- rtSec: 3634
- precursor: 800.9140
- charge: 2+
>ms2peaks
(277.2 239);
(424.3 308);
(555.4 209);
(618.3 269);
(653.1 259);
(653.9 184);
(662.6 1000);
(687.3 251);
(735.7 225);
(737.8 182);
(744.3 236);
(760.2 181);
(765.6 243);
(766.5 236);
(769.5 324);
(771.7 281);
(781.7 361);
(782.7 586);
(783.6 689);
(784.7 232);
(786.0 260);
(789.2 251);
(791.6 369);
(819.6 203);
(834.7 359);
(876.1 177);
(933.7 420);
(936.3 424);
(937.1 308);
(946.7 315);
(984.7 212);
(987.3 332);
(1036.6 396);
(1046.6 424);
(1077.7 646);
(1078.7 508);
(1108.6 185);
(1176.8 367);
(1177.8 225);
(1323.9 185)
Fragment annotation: 555.4 b5, 618.3 y5, 765.6 b7-H2O, 783.6 b7, 784.7 b7 M+1, 791.6 precursor-H2O++, 933.7 y8, 1046.6 y9
Putative IDs:
1. DQVLVLDVTNAEER (confidence 0.90)
Modified residues: none
Precursor error: +1.9 ppm
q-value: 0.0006
Precursor neutral mass: 1599.813 Da

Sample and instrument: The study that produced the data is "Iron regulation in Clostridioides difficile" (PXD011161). The sample under study is from Clostridioides difficile 050-P50-2011. Enzyme used for proteolysis: trypsin. Instrument used: LTQ Orbitrap Elite. Fragmentation used: CID. Low-resolution MS/MS; allow 0.5 m/z on fragment masses.